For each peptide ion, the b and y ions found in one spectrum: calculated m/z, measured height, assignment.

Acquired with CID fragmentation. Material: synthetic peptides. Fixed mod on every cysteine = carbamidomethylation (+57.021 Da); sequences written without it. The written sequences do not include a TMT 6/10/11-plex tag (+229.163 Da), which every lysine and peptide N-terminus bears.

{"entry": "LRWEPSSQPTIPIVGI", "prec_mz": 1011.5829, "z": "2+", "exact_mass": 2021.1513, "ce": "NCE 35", "mz": [343.254,498.329,499.355,607.330,611.413,655.856,685.435,706.380,712.460,762.922,809.513,811.449,814.477,840.459,867.991,911.530,917.525,937.572,946.036,998.562,1024.604,1085.594,1208.688,1213.653,1310.705,1411.753,1523.810,1524.837,1679.911,1734.974], "intensity": [4.0,32.0,10.0,6.0,3.0,3.0,5.0,35.0,2.0,89.0,12.0,30.0,23.0,15.0,89.0,13.0,100.0,21.0,21.0,4.0,3.0,3.0,8.0,35.0,2.0,5.0,1.0,63.0,3.0,2.0], "annotation": ["b1+","y5+","b2+","b8++","y6+","b9++","b3+","b10++","y7+","b11++","y8+","b12++","b4+","y15++","b13++","b5+","b14++","y9+","b15++","b6+","y10+","b7+","y12+","b8+","b9+","b10+","y14+","b11+","y15+","b13+"]}

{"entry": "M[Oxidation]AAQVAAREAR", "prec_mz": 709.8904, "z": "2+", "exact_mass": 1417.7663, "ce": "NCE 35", "mz": [246.156,375.199,377.206,448.243,486.273,519.280,521.791,522.795,531.300,587.316,602.337,622.835,647.338,673.374,746.407,772.442,817.444,888.481,900.501,971.538,1042.575,1044.582,1173.625,1244.662], "intensity": [77.0,7.0,5.0,1.0,2.0,3.0,6.0,3.0,3.0,5.0,25.0,11.0,28.0,7.0,2.0,3.0,4.0,2.0,4.0,4.0,5.0,5.0,100.0,19.0], "annotation": ["y2+","y3+","b1+","b2+","y9++","b3+","y10++","b8++","y4+","b9++","y5+","b10++","b4+","y6+","b5+","y7+","b6+","b7+","y8+","y9+","y10+","b8+","b9+","b10+"]}

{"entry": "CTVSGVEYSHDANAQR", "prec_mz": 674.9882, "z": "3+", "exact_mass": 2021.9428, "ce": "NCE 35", "mz": [303.178,374.215,390.201,406.194,449.710,488.258,491.249,531.242,559.295,590.317,595.763,645.297,677.349,717.324,732.835,734.370,766.858,768.354,811.381,817.382,825.375,833.439,860.894,898.413,924.923,962.481,1061.476,1125.545,1190.518,1212.577], "intensity": [6.5,9.7,6.5,48.4,22.6,16.1,9.7,32.3,100.0,29.0,9.7,12.9,6.5,9.7,70.9,67.7,6.5,22.6,67.7,9.7,29.0,51.6,16.1,67.7,22.6,83.9,22.6,19.4,9.7,19.4], "annotation": ["y2+","y3+","b1+","y7++","y8++","y4+","b2+","y9++","y5+","b3+","y10++","y11++","b4+","y13++","b11++","b5+","y14++","b12++","y7+","y15++","b13++","b6+","b14++","y8+","b15++","b7+","y9+","b8+","y10+","b9+"]}

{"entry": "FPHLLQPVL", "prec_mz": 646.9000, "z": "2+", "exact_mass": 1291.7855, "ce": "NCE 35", "mz": [231.170,328.223,362.721,377.239,410.258,419.263,456.282,474.291,483.292,531.819,569.366,581.353,611.350,682.450,724.434,837.518,916.561,965.577], "intensity": [4.0,38.0,13.0,4.0,1.0,12.0,7.0,2.0,75.0,15.0,2.0,59.0,10.0,1.0,10.0,30.0,3.0,100.0], "annotation": ["y2+","y3+","b4++","b1+","y7++","b5++","y4+","b2+","b6++","b7++","y5+","b8++","b3+","y6+","b4+","b5+","y8+","b6+"]}

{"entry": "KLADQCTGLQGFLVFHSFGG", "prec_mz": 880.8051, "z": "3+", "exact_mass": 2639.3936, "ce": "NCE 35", "mz": [280.129,326.148,350.760,367.161,386.278,432.224,443.792,504.220,505.758,507.821,534.269,587.836,598.298,638.360,651.289,654.840,666.871,683.351,700.512,723.413,733.875,750.357,771.549,787.442,813.890,815.953,863.441,886.576,889.487,935.433,946.029,970.952,995.563,1010.509,1014.635,1027.494,1067.531,1069.098,1137.627,1174.665,1181.143,1195.589,1254.677,1275.713,1332.735,1365.695,1445.819,1466.743,1626.773,1754.832], "intensity": [1.5,1.5,1.5,3.0,4.5,1.5,72.7,19.7,6.1,6.1,1.5,24.2,3.0,16.7,28.8,3.0,25.8,3.0,10.6,51.5,25.8,25.8,10.6,71.2,10.6,66.7,47.0,13.6,42.4,10.6,69.7,6.1,100.0,6.1,9.1,4.5,24.2,53.0,9.1,4.5,3.0,10.6,3.0,4.5,3.0,6.1,6.1,3.0,3.0,10.6], "annotation": ["y3+","y6++","b2++","y4+","b3++","y8++","b4++","y5+","y9++","b5++","y10++","b6++","y11++","b7++","y6+","y12++","b8++","y13++","b2+","b9++","y14++","y7+","b3+","b10++","y15++","b11++","y8+","b4+","b12++","y17++","b13++","y18++","b14++","y9+","b5+","y19++","y10+","b15++","b16++","b6+","b17++","y11+","b18++","b7+","b8+","y13+","b9+","y14+","y15+","y16+"]}

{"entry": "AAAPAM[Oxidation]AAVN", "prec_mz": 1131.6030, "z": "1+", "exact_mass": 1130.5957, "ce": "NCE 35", "mz": [372.244,443.282,540.334,611.371,689.329,758.407,760.366,829.444,831.403,900.481,999.549], "intensity": [15.0,52.0,3.0,22.0,20.0,22.0,8.0,31.0,3.0,59.0,100.0], "annotation": ["b2+","b3+","b4+","b5+","y7+","b6+","y8+","b7+","y9+","b8+","b9+"]}

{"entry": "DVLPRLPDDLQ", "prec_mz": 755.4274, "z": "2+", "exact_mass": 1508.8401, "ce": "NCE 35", "mz": [345.197,405.755,444.266,557.350,568.337,587.267,625.851,682.393,700.351,810.503,923.588,953.505,1066.589,1165.658,1250.694,1363.778], "intensity": [6.0,2.0,5.0,9.0,28.0,2.0,100.0,12.0,1.0,2.0,1.0,9.0,4.0,7.0,1.0,2.0], "annotation": ["b1+","b5++","b2+","b3+","b8++","y5+","b9++","b10++","y6+","b5+","b6+","y8+","y9+","y10+","b9+","b10+"]}

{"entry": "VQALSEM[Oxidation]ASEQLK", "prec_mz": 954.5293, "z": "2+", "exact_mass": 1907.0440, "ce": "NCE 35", "mz": [329.239,376.276,457.297,489.360,528.334,590.808,617.418,634.324,641.418,690.866,726.384,728.450,746.461,790.414,833.493,857.493,904.530,1004.528,1051.566,1075.566,1162.598,1180.608,1267.640,1291.640,1380.724,1419.699,1451.761,1532.783,1579.820], "intensity": [37.0,100.0,75.0,42.0,76.0,10.0,58.0,2.0,90.0,7.0,4.0,55.0,34.0,8.0,59.0,78.0,80.0,22.0,31.0,24.0,18.0,19.0,75.0,27.0,25.0,24.0,28.0,54.0,25.0], "annotation": ["b1+","y1+","b2+","y2+","b3+","y8++","y3+","y9++","b4+","y10++","y11++","b5+","y4+","y12++","y5+","b6+","y6+","b7+","y7+","b8+","b9+","y8+","y9+","b10+","y10+","b11+","y11+","b12+","y12+"]}

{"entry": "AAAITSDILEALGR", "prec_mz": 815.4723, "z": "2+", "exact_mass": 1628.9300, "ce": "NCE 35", "mz": [301.207,345.224,372.244,416.262,443.282,487.269,545.304,556.366,629.854,657.413,658.388,744.445,771.472,859.472,886.499,972.556,973.531,1074.579,1085.640,1187.663,1214.683,1258.700,1285.720,1329.737,1398.804,1455.826], "intensity": [24.0,3.0,33.0,33.0,58.0,15.0,7.0,50.0,2.0,20.0,12.0,5.0,100.0,94.0,10.0,29.0,32.0,66.0,15.0,39.0,32.0,34.0,10.0,37.0,5.0,9.0], "annotation": ["b1+","y3+","b2+","y4+","b3+","y9++","y5+","b4+","y12++","b5+","y6+","b6+","y7+","b7+","y8+","b8+","y9+","y10+","b9+","y11+","b10+","y12+","b11+","y13+","b12+","b13+"]}

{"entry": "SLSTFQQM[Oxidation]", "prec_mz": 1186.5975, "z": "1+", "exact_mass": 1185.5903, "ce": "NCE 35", "mz": [430.286,517.318,618.366,670.286,757.319,765.434,870.403,893.493,1021.552], "intensity": [9.0,11.0,19.0,2.0,2.0,42.0,5.0,74.0,100.0], "annotation": ["b2+","b3+","b4+","y5+","y6+","b5+","y7+","b6+","b7+"]}